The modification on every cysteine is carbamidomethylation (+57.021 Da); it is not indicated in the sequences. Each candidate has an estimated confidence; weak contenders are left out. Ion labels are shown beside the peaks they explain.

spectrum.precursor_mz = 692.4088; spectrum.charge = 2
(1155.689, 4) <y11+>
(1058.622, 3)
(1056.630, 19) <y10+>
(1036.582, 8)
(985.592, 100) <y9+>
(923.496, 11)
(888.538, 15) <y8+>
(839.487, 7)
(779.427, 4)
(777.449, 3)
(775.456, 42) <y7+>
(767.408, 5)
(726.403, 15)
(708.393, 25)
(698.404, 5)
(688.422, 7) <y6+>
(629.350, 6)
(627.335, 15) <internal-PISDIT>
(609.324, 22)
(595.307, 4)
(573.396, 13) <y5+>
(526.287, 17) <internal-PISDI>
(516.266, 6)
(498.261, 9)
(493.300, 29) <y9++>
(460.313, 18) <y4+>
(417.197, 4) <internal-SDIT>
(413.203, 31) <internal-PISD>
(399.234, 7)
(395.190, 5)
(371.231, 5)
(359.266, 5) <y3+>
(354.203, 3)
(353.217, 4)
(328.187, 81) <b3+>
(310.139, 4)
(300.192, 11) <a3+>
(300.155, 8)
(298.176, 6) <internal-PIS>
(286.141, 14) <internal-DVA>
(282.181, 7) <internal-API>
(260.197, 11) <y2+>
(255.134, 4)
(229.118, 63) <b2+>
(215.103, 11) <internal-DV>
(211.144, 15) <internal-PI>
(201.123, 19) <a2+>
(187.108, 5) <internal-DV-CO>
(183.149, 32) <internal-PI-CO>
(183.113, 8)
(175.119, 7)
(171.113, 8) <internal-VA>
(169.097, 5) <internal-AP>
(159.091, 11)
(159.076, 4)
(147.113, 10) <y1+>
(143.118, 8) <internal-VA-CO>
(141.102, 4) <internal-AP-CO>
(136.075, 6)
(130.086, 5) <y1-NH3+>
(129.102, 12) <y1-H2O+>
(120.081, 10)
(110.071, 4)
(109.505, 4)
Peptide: LDVAPISDITVIK (almost certain, 99%)
Modifications: none | Elemental formula: C63H110N14O20 | Monoisotopic mass: 1382.8021 Da | Precursor error: +0.7 ppm | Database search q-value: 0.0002 | Measured neutral mass: 1382.803 Da | Order taken from the database: L1-D2

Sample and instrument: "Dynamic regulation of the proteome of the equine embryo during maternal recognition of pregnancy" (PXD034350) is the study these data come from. Source organism: Equus caballus. Embryo samples concentrated on 10K Amicon filters, short SDS-PAGE, in-gel reduction, alkylation, LysC and trypsin digestion; nano-LC on a 50 cm C18 EasySpray column coupled to a Q Exactive HF-X, data-dependent acquisition, MaxQuant analysis. Proteins were subjected to digestion with trypsin. Acquired with HCD fragmentation.